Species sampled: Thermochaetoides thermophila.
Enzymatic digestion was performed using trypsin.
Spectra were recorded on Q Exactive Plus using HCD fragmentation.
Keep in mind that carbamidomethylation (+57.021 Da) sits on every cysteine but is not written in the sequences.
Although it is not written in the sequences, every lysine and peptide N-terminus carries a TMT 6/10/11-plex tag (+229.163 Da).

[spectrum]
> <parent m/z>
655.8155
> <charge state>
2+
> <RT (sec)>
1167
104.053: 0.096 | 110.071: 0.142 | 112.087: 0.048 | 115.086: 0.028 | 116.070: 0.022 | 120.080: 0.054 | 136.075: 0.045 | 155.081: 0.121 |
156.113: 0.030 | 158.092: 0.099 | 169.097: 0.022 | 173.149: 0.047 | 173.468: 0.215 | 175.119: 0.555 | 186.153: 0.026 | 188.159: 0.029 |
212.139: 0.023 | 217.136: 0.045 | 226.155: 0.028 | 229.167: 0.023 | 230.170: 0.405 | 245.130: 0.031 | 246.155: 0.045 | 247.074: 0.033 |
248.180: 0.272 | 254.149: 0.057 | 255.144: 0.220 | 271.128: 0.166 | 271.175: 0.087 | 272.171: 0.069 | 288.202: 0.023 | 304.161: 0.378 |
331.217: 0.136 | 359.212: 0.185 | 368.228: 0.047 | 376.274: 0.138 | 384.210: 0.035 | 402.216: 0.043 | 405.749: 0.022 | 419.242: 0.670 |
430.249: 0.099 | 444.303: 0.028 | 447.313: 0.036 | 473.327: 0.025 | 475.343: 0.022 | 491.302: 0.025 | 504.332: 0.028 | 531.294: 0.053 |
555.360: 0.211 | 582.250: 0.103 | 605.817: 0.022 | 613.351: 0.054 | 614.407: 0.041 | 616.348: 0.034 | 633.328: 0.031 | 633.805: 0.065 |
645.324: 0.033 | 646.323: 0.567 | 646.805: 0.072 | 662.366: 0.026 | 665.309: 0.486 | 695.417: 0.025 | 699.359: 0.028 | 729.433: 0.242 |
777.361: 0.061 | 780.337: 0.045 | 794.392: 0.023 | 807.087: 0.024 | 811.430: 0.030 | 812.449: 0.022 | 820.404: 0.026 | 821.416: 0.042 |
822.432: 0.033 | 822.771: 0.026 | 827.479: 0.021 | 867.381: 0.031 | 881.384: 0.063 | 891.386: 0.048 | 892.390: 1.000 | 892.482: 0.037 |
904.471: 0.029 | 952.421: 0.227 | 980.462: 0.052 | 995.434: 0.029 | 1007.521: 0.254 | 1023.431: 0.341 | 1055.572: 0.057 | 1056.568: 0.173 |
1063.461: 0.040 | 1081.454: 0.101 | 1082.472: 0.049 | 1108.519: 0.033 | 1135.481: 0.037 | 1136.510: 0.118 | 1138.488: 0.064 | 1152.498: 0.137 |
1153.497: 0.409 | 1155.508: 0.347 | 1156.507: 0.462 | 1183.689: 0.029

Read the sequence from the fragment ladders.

The precursor ion (m/z 655.8155, charge 2+) has a neutral mass of 1309.616 Da.

y ions: C-terminus first, starting mass water plus a proton (19.018):
y1 175.119: +156.101 = R
y2 288.202: +113.083 = L/I
y3 419.242: +131.040 = M
y5 665.309: +246.067 = a mass that would fit D + M
y6 780.337: +115.028 = D
y7 881.384: +101.047 = T
y8 952.421: +71.037 = A
End of the y ladder to MH+: 358.20 = E with the terminal +229.16

b series read N-terminus first; origin at a proton (1.007):
b1 359.212: +358.205 = E with the terminal +229.16
b2 430.249: +71.037 = A
b3 531.294: +101.045 = T
b4 646.323: +115.029 = D
b5 777.361: +131.038 = M
b6 892.390: +115.029 = D
b7 1023.431: +131.041 = M
b8 1136.510: +113.079 = L/I
The gap from the last b ion to the whole peptide (MH+, less water) is 156.10, which corresponds to R

This spectrum was matched to EATDMDMLR, which has a computed mass of 1309.621 Da. Note that the steps do not separate L from I.

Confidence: 99%
Peak assignments: {"immonium M": 104.053, "immonium R-NH3": 112.087, "y1-NH3": 158.092, "y1": 175.119, "internal ML-CO": 217.136, "cleaved tag": 230.170, "internal ML": 245.130, "internal DM": 247.074, "y2-NH3": 271.175, "y2": 288.202, "a1": 331.217, "b1": 359.212, "y3-NH3": 402.216, "y3": 419.242, "b2": 430.249, "b3": 531.294, "b4": 646.323, "p-H2O++": 646.805, "y5": 665.309, "b5": 777.361, "y6": 780.337, "y7": 881.384, "b6": 892.390, "y8": 952.421, "a7": 995.434, "b7": 1023.431, "a8": 1108.519, "b8": 1136.510}